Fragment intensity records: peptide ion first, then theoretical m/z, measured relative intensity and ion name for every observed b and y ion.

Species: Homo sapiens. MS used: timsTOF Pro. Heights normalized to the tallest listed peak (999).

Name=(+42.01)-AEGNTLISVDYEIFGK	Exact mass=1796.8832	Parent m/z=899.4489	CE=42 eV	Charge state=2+
#m/z	I	Ion
243.098	253	b2
300.119	313	b3
351.203	433	y3
414.162	253	b4
464.287	253	y4
515.210	999	b5
593.329	211	y5
628.294	349	b6
741.378	283	b7
756.393	60	y6
828.410	187	b8
871.420	548	y7
970.488	66	y8
1042.505	235	b10
1057.520	373	y9
1170.604	421	y10
1283.688	138	y11
1384.736	54	y12
1555.800	295	y14
END

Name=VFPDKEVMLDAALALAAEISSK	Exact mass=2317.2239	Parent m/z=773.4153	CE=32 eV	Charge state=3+
#m/z	I	Ion
247.144	312	b2
409.735	283	y8²⁺
434.261	243	y4
445.253	283	y9²⁺
537.314	237	y11²⁺
563.304	266	y5
587.319	121	b5
623.313	629	b11²⁺
634.341	647	y6
658.831	439	b12²⁺
705.378	999	y7
715.373	341	b13²⁺
716.361	69	b6
750.892	381	b14²⁺
752.408	300	y15²⁺
807.434	531	b15²⁺
815.430	162	b7
818.462	283	y8
842.953	225	b16²⁺
889.499	681	y9
946.470	133	b8
988.024	196	y19²⁺
1002.583	231	y10
1036.551	335	y20²⁺
1059.554	58	b9
1086.567	283	b21²⁺
1144.657	127	y12
1245.618	139	b11
1259.684	139	y13
1316.656	271	b12
1503.809	139	y15
END

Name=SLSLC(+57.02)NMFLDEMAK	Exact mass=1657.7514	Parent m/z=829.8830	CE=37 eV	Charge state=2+
#m/z	I	Ion
288.155	397	b3
349.190	516	y3
478.233	522	y4
561.270	192	b5
593.260	298	y5
675.313	60	b6
706.344	516	y6
806.354	271	b7
853.412	324	y7
984.453	258	y8
1098.496	999	y9
1258.526	562	y10
1371.611	126	y11
1441.616	185	b12
1458.643	146	y12
END

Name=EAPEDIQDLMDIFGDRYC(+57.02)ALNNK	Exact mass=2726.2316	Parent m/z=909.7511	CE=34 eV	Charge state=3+
#m/z	I	Ion
375.199	796	y3
488.283	999	y4
559.320	140	y5
605.785	515	y10²⁺
679.320	421	y11²⁺
735.862	671	y12²⁺
783.352	484	b7
793.375	874	y13²⁺
915.437	500	y15²⁺
972.951	843	y16²⁺
1036.980	140	y17²⁺
1038.515	593	y8
1093.522	765	y18²⁺
1120.485	624	b19²⁺
1151.036	562	y19²⁺
1264.083	718	y21²⁺
END

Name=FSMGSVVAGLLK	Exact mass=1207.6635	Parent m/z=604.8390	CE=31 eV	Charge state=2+
#m/z	I	Ion
423.170	289	b4
430.302	255	y4
501.340	577	y5
600.408	500	y6
609.270	488	b6
699.476	266	y7
786.508	744	y8
843.530	821	y9
974.570	999	y10
1061.602	633	y11
1062.565	100	b11
END

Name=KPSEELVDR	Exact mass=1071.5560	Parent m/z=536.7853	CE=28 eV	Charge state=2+
#m/z	I	Ion
290.146	956	y2
389.214	457	y3
502.298	899	y4
631.341	799	y5
684.356	642	b6
760.384	928	y6
783.425	300	b7
847.416	542	y7
898.452	143	b8
944.468	999	y8
END